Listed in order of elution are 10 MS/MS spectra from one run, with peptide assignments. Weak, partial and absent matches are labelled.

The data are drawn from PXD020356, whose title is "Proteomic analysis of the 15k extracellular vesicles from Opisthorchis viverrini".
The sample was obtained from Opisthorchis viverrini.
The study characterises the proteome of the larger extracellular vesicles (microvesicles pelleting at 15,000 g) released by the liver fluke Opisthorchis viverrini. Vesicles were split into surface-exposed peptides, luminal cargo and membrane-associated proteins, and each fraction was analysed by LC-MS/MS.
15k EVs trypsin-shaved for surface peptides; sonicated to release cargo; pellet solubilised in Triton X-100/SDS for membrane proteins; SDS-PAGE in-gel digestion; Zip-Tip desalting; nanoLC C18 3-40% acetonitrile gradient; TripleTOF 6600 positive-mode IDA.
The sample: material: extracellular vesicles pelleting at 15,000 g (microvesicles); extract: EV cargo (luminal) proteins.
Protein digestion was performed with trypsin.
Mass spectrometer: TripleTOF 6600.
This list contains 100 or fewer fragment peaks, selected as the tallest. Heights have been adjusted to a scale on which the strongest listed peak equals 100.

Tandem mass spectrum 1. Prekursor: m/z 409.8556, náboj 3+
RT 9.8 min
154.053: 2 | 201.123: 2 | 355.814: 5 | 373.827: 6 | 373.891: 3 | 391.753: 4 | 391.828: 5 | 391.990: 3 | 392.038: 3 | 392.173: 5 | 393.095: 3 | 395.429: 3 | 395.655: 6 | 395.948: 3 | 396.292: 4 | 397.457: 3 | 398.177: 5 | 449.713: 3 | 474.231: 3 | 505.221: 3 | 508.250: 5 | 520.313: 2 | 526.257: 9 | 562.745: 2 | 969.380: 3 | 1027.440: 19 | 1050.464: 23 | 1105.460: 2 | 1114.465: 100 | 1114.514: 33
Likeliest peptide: no peptide assigned

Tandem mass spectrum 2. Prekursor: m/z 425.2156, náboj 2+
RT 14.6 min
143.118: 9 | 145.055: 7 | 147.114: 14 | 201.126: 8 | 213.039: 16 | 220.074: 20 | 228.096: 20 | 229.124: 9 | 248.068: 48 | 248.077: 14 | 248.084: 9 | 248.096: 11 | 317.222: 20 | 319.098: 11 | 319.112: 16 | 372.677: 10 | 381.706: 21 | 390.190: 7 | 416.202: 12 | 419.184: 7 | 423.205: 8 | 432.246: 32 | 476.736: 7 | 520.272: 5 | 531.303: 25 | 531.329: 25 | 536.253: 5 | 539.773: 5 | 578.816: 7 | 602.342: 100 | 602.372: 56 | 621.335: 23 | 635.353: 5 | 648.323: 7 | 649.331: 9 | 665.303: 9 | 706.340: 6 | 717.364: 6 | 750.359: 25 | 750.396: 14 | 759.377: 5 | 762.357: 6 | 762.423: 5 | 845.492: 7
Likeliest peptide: SC[+57.0215]AVDGLK, probability 45% / anything else, probability 55%
Fragment assignments:
* 147.114 = y1
* 317.222 = y3
* 432.246 = y4
* 602.342 = y6
* 248.068 = b2
* 319.112 = b3
* 220.074 = a2
* 416.202 = parent-H2O²⁺

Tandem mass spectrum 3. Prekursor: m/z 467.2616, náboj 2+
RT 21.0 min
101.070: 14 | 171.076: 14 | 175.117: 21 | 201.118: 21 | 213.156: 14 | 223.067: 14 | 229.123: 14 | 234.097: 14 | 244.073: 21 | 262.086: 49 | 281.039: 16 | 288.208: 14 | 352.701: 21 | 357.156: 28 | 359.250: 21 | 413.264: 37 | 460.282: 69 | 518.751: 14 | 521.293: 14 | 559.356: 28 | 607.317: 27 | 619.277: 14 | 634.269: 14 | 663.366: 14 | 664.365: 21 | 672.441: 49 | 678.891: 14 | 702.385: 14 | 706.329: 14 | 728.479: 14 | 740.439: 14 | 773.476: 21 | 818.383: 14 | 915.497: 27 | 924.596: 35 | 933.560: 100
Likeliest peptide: C[+57.0215]TLVTAIR, probability 95%
Modifications: carbamidomethylation on C1 | Calculated mass: 932.5113 Da | Precursor mass error: -2.9 ppm | Order not shown by the fragments: T5-A6
Fragment assignments:
* 175.117 = y1
* 288.208 = y2
* 460.282 = y4
* 559.356 = y5
* 672.441 = y6
* 773.476 = y7
* 262.086 = b2
* 244.073 = b2-H2O
* 357.156 = b3-H2O

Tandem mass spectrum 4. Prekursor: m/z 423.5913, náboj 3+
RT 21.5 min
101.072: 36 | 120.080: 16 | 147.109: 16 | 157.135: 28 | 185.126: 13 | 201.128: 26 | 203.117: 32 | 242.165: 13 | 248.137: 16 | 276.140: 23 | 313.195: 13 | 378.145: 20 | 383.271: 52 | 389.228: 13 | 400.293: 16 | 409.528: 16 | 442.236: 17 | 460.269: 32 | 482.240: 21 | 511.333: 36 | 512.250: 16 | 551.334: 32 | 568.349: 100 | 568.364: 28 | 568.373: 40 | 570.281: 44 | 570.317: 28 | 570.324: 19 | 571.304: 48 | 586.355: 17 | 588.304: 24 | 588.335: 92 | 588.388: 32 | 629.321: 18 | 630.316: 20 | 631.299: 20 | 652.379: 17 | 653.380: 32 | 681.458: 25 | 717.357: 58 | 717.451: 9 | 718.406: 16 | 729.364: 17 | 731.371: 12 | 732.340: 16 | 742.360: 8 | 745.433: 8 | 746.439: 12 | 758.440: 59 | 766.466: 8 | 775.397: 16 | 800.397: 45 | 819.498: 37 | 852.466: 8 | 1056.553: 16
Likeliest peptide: RLIQGIQAIEK, probability 75% / anything else, probability 25%
Fragment assignments:
* 147.109 = y1
* 460.269 = y4
* 588.335 = y5
* 758.440 = y7
* 383.271 = b3
* 511.333 = b4
* 568.349 = b5
* 570.324 = y5-H2O
* 571.304 = y5-NH3
* 551.334 = b5-NH3

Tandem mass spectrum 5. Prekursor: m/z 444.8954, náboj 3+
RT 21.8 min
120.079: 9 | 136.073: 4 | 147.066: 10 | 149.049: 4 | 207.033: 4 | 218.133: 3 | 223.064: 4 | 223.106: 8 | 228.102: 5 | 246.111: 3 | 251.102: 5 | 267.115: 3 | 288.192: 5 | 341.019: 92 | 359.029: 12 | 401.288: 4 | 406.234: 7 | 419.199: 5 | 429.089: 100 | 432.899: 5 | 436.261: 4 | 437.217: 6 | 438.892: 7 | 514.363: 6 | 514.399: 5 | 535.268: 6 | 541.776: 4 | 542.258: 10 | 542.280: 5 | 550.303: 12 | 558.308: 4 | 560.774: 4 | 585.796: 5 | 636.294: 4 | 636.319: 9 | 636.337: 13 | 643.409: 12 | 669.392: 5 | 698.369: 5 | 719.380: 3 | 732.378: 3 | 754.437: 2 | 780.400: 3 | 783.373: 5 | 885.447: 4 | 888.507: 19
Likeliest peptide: EHGLLFTETSAK, probability 70% / anything else, probability 30%
Fragment assignments:
* 406.234 = y4
* 535.268 = y5
* 636.319 = y6
* 783.373 = y7
* 437.217 = b4
* 550.303 = b5
* 419.199 = b4-H2O
* 780.400 = b7-H2O
* 438.892 = parent-H2O³⁺
* 120.079 = imm F

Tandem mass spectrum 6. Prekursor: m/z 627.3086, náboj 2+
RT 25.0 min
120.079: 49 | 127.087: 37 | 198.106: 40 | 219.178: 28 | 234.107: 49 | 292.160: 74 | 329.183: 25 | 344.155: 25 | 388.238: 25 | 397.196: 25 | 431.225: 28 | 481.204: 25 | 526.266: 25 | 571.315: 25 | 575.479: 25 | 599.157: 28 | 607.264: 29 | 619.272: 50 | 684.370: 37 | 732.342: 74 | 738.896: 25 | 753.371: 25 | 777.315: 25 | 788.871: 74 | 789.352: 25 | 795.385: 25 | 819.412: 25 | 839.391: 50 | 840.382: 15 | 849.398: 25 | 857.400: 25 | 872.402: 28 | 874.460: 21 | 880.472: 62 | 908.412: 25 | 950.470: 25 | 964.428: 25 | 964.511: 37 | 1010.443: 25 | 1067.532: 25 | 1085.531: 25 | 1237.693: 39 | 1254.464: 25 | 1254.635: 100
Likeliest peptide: unassigned

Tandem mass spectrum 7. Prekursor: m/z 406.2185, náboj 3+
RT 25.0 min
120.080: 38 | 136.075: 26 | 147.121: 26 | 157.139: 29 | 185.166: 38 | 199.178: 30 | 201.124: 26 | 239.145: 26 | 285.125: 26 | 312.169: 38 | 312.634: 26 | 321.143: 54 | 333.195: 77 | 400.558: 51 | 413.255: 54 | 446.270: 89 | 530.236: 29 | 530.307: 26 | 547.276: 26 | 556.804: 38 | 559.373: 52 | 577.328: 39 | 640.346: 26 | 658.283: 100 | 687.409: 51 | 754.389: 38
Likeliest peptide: SGHFTQLIWK, probability 55% / anything else, probability 45%
Fragment assignments:
* 333.195 = y2
* 446.270 = y3
* 687.409 = y5
* 530.236 = b5
* 658.283 = b6
* 556.804 = y9-NH3²⁺
* 120.080 = imm F

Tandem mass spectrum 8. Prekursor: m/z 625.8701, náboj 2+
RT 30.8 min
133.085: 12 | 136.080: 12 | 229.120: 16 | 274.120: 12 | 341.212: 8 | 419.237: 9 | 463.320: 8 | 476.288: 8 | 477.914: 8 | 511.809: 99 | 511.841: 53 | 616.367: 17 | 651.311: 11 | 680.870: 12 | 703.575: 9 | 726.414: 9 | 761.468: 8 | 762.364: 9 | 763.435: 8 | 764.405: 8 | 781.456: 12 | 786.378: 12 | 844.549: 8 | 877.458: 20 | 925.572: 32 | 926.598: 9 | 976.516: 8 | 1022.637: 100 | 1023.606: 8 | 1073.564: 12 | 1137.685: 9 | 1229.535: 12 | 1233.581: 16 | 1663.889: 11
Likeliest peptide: IDPPLVLDQLK, probability 65% / anything else, probability 35%
Fragment assignments:
* 616.367 = y5
* 925.572 = y8
* 1022.637 = y9
* 511.809 = y9²⁺
* 229.120 = b2

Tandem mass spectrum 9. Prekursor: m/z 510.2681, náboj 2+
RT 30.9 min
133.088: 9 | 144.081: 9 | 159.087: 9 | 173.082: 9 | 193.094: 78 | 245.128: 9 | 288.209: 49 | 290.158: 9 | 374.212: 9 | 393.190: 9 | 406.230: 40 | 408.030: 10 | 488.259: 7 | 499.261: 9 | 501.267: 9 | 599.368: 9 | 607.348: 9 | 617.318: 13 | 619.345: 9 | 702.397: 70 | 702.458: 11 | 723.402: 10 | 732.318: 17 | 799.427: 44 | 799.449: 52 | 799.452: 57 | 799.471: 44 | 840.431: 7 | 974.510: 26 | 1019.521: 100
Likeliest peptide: no peptide assigned

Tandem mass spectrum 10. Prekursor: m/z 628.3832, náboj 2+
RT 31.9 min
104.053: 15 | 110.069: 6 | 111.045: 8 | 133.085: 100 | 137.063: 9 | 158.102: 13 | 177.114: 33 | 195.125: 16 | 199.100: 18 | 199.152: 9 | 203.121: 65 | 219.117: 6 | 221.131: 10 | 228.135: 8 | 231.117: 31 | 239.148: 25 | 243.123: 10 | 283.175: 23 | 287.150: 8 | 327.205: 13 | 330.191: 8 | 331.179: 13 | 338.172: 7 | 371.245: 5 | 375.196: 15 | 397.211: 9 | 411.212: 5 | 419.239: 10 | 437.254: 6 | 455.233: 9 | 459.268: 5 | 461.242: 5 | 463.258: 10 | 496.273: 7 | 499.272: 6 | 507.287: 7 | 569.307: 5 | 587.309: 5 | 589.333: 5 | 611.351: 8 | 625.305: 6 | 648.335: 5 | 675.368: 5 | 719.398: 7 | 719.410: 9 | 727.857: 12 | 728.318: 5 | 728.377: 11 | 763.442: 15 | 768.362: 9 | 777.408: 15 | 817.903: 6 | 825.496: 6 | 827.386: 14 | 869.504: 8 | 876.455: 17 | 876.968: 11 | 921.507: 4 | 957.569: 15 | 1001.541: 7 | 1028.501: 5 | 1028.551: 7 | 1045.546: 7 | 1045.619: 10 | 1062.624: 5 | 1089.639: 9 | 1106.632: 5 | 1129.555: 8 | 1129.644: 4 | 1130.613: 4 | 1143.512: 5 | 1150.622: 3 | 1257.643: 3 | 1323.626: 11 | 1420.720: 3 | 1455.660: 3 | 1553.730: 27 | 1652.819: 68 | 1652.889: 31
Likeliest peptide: none found